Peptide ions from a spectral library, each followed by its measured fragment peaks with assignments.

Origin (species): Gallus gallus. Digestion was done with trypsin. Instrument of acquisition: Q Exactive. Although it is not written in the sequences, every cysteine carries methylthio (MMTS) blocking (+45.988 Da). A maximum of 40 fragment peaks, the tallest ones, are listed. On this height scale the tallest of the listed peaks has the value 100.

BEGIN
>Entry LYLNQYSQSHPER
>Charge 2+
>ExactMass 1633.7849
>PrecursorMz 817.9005
#Peak m/z  intensity  ion
102.056  32  immonium E
136.076  55  immonium Y
147.107  26
159.092  39
175.118  96  y1
189.087  32
199.084  62
217.082  41
249.160  93  a2
260.197  31
277.155  92  b2
328.113  53
346.132  34
359.239  22
401.214  100  y3
445.194  34
476.273  40
540.267  34
552.263  24
558.274  62
591.299  31
623.281  27  y10^2
625.307  29  y5
645.291  28
679.820  31  y11^2
697.374  59
780.842  32
796.357  30
808.861  34
840.395  85  y7
899.433  86
1003.465  77  y8
1046.495  22
1103.521  83
1131.512  45  y9
1218.552  78
1222.600  56
1245.561  89  y10
1289.584  46
1358.632  44  y11
END
Estimated confidence: confident, 99%